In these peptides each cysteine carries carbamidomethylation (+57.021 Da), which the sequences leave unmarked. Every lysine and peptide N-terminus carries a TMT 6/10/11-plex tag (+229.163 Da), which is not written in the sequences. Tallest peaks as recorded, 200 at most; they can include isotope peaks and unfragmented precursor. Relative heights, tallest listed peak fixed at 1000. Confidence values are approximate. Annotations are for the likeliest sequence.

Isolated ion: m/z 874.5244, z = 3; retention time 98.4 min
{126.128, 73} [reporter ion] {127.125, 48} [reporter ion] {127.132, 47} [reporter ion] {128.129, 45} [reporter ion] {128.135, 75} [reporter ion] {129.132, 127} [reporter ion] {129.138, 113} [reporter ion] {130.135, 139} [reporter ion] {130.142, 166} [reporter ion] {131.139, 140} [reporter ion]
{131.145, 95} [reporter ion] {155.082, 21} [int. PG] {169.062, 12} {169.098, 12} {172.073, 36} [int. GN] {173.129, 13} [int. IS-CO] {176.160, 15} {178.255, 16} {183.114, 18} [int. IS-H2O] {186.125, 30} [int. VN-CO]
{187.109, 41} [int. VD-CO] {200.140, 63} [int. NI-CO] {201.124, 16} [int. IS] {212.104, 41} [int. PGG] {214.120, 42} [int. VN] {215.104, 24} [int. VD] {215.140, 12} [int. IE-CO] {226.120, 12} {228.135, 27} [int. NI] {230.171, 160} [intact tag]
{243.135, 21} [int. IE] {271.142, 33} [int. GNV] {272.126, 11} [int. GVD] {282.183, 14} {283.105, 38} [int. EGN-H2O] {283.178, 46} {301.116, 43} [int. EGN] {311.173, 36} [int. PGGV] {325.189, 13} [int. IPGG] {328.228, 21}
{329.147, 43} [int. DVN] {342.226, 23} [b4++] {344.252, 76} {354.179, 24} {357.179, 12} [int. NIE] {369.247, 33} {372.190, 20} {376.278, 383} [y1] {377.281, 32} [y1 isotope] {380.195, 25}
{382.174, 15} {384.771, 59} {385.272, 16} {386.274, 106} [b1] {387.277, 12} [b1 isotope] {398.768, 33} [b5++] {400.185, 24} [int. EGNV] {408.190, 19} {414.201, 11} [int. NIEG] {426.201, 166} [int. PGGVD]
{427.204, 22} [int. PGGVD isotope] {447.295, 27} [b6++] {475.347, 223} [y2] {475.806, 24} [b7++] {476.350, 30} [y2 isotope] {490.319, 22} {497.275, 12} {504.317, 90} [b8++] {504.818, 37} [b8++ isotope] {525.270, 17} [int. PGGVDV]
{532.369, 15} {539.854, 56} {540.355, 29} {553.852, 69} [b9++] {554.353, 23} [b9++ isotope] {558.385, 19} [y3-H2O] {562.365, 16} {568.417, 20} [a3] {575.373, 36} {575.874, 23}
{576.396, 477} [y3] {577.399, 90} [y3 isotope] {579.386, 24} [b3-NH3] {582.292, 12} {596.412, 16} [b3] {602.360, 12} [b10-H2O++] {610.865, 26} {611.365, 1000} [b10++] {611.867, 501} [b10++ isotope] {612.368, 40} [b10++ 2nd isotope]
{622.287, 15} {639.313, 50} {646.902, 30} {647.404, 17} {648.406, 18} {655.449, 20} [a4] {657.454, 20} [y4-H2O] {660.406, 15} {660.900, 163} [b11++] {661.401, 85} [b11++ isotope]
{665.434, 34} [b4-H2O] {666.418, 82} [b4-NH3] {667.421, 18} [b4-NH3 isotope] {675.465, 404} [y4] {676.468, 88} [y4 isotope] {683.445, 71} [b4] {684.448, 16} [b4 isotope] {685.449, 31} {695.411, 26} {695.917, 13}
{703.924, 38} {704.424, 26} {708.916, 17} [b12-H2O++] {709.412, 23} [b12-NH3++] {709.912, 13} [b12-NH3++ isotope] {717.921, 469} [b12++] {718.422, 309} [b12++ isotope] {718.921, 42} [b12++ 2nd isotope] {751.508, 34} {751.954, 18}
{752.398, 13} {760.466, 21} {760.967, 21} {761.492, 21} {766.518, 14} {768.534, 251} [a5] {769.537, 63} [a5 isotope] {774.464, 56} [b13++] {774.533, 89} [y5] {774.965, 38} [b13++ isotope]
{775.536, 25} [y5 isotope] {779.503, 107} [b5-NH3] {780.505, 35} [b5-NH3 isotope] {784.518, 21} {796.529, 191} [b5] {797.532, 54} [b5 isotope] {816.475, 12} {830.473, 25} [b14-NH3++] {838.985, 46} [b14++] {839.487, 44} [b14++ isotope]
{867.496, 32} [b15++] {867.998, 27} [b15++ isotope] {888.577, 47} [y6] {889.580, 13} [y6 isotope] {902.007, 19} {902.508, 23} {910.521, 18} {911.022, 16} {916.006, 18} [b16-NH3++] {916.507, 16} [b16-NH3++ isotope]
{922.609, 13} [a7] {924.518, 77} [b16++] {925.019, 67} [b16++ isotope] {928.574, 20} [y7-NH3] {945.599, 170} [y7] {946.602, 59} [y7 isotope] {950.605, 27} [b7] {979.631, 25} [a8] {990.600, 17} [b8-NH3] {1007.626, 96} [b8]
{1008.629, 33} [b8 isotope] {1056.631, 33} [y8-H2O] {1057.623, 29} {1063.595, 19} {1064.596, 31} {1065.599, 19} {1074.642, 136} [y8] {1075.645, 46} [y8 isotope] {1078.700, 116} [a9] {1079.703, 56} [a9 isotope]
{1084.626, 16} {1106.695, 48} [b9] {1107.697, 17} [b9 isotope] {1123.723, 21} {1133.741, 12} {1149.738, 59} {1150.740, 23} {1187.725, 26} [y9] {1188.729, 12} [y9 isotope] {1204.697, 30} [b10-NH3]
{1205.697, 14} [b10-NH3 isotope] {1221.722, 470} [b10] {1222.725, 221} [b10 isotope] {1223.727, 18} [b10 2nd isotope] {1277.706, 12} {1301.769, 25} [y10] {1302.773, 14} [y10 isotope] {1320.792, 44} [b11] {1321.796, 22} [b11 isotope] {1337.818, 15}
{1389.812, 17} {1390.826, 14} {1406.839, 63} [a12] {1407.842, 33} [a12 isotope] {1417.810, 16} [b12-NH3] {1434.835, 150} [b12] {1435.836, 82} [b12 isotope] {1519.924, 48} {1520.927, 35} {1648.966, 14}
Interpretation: RPISIPGGVDVNIEGNVVTVK
Conf.: near certain
Mods: only the fixed ones | Theoretical neutral mass: 2620.5318 Da | Error: +7.5 ppm | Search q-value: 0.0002 | Species: Desulfitobacterium hafniense | Measured neutral mass: 2620.551 Da | Stretches of unproven order: P2-I3

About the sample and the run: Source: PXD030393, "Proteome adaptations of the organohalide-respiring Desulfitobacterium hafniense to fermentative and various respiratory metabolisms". The analysed material came from Desulfitobacterium hafniense DCB-2. Sample conditions: strain: DCB-2; material: cells; extract: OFF-Gel peptide fraction; fraction: 07. Proteolysis: trypsin. For these measurements the instrument was Orbitrap Fusion Lumos and fragmentation was done by HCD.